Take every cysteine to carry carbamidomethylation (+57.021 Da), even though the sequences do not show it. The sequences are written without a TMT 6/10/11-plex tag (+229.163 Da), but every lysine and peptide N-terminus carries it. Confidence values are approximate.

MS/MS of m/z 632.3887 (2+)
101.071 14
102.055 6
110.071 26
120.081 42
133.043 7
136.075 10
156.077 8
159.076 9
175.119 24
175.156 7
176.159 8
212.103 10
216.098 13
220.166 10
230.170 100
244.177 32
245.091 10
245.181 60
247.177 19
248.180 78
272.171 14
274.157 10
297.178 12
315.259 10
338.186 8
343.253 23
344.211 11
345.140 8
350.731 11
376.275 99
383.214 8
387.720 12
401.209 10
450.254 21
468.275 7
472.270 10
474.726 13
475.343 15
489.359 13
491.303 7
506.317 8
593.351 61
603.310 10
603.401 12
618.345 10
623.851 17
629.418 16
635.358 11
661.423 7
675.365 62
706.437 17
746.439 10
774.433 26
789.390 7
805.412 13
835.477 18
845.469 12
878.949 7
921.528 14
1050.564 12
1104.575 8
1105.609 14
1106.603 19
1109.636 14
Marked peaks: 376.275 -> y1 +K | 475.343 -> y2 +V | 629.418 -> y4 +GP | 921.528 -> y6 +YE | 343.253 -> b1 +I | 506.317 -> b2 +Y | 635.358 -> b3 +E | 315.259 -> a1 | 102.055 -> Imm-E | 136.075 -> Imm-Y | 230.170 -> cleaved tag
Plausible peptides:
* IYEGPVK - 0.98
Modified residues: only the fixed ones
Formula: C54[13C]8H100N10[15N]2O15
Monoisotopic mass: 1262.7640 Da
Share of listed intensity explained: 26%
From protein: Polyribonucleotide nucleotidyltransferase (pnp, A0ABX6NLN8)
Protein positions: 630-636
Organism: Oceanidesulfovibrio marinus
Order taken from the database: G4-P5

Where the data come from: This one is from Oceanidesulfovibrio marinus. Sample conditions: run type: fraction series; strain: CS1; material: cells. Digested with trypsin. Run on Q Exactive Plus, fragmented with HCD.